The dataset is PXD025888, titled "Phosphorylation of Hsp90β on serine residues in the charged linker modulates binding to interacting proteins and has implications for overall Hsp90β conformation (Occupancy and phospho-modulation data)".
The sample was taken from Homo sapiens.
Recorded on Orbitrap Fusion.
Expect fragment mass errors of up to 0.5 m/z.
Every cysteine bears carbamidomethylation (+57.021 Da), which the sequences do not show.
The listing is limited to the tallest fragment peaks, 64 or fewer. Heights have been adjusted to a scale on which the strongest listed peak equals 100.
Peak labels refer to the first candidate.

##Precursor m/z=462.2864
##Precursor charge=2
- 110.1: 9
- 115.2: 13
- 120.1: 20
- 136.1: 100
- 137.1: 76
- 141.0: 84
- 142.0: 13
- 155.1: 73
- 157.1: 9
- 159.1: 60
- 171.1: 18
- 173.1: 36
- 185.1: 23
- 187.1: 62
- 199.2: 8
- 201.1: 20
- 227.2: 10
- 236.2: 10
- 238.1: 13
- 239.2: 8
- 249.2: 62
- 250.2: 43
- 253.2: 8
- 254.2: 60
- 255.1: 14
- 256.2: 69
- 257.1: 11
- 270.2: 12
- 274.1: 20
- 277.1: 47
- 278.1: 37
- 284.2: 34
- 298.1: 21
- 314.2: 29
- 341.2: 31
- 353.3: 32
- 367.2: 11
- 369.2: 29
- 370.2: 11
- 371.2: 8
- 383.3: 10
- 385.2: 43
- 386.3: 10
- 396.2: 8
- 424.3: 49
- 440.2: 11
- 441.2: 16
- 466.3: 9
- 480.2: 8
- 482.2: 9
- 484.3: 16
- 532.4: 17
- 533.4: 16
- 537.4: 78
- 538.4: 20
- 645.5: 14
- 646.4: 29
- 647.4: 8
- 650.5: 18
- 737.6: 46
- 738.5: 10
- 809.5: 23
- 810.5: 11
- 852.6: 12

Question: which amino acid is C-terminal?
Lysine, symbol K.

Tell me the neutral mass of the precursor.
By the relation M = (m/z − 1.00728) × 2, M is 922.558 Da.

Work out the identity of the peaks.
[(155.1, "y1"), (159.1, "a2"), (187.1, "b2"), (236.2, "y2-H2O"), (254.2, "y2"), (256.2, "b3-H2O"), (274.1, "b3"), (353.3, "y3"), (369.2, "b4-H2O or y7++"), (424.3, "y4"), (482.2, "b5-H2O"), (537.4, "y5"), (538.4, "y5 M+1"), (650.5, "y6"), (737.6, "y7"), (738.5, "y7 M+1"), (852.6, "y8")]

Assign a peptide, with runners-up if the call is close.
ADSLLAVVK[Label:13C(6)15N(2)] [very high]

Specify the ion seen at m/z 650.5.
Assignment for m/z 650.5: y6, i.e. the last 6 residues (LLAVVK), charge 1+.

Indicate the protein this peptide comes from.
Scaffold attachment factor B1 (SAFB, Q15424), residues 286 to 294; the same sequence is also encoded elsewhere (other genes: 1).

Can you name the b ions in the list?
b2 and b3.